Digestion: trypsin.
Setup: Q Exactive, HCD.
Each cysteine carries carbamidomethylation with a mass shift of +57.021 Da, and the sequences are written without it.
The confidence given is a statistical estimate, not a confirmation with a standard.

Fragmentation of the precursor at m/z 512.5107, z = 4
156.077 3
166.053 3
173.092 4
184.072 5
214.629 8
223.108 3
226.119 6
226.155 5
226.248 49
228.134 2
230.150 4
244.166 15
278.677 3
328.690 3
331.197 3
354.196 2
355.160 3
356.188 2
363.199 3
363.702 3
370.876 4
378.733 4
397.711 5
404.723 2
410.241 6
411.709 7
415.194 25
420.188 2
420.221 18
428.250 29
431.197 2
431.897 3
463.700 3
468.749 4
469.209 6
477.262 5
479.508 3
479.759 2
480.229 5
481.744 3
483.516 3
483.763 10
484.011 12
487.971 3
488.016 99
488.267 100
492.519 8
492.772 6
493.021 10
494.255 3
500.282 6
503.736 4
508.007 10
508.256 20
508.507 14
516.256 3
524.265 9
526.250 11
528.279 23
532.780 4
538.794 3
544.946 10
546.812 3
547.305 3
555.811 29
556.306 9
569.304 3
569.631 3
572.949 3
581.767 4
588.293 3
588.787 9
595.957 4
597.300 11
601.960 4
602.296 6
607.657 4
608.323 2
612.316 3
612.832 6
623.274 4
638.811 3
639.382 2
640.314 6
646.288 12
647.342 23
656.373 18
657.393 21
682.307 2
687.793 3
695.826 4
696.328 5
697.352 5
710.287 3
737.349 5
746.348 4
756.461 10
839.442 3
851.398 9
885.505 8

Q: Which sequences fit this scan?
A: REEIKS(+79.97)NPQEVTKPSPK
Match confidence: near certain
Next best: none

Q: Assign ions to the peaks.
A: prec-H3PO4++++ 13C = 488.267 | prec-H3PO4++++ = 488.016 | y(10)++ = 555.811 | y(4) = 428.250 | b(3) = 415.194 | b(4) = 528.279 | y(12)-H3PO4++ = 647.342 | y(6) = 657.393 | prec-NH3++++ = 508.256 | b(5) = 656.373 | b(7)-H3PO4++ = 420.221 | y(2) = 244.166 | prec-NH3++++ 13C = 508.507 | b(10)++ = 646.288 | b(10)-H3PO4++ = 597.300 | y(14)+++ = 544.946 | prec-H2O++++ = 508.007 | y(7) = 756.461 | y(4)++ = 214.629 | y(8) = 885.505 | y(4)-H2O = 410.241 | b(7)++ = 469.209 | y(11)++ = 612.832 | b(15)+++ 13C = 602.296 | a(4) = 500.282 | PQ internal = 226.119 | b(12)-H3PO4++ = 697.352 | y(2)-H2O = 226.155 | y(12)++ = 696.328 | y(7)++ = 378.733 | TK internal = 230.150 | b(9)-H3PO4++ = 532.780 | b(9)++ = 581.767 | b(8)-H3PO4++ = 468.749 | b(15)+++ = 601.960 | b(11)++ = 695.826 | y(10)+++ = 370.876 | b(12)++ = 746.348 | y(3) = 331.197 | y(5)++ = 278.677 | b(6)-H3PO4++ = 363.199 | PQE internal = 355.160 | b(5)++ = 328.690 | b(7)-H3PO4 = 839.442 | b(14)+++ = 572.949 | b(10)+++ = 431.197 | y(6)-H2O = 639.382

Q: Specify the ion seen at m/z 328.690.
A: The annotation at m/z 328.690 is b(5)++, which stands for the first 5 residues (REEIK), charge 2+.